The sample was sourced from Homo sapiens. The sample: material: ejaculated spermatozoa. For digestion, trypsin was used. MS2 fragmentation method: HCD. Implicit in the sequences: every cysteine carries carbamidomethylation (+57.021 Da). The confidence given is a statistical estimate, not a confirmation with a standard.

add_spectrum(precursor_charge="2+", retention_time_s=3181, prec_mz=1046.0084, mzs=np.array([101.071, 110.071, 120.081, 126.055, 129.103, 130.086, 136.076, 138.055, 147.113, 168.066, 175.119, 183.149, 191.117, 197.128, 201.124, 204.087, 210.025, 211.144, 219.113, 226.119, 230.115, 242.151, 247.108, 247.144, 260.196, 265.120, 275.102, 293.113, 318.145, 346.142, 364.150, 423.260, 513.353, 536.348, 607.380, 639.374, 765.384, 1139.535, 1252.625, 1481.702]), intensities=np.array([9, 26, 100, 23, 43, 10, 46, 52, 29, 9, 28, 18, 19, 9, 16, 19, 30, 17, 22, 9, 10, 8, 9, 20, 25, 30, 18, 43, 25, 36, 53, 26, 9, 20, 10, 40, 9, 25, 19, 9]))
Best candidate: EYAFVTQLCEDQALYIK
Est. probability: 0.99
Precursor error: -0.4 ppm; Intensity explained: 65%; Bonds covered: 9 of 16; Protein: Transmembrane and coiled-coil domain-containing protein 5A (TMCO5A, Q8N6Q1); Precursor neutral mass: 2090.002 Da; Order not shown by the fragments: E1-Y2, F4-Q7, C9-Q12
Peak annotations: 101.071 Q immonium, 120.081 F immonium, 129.103 y1-18, 130.086 y1-17, 136.076 Y immonium, 147.113 y1, 191.117 AF-28 internal, 201.124 VT internal, 219.113 AF internal, 230.115 TQ internal, 242.151 QL internal, 247.144 FV internal, 260.196 y2, 265.120 a2, 275.102 b2-18, 293.113 b2, 346.142 b3-18, 364.150 b3, 423.260 y3, 536.348 y4, 607.380 y5, 1139.535 y9, 1252.625 y10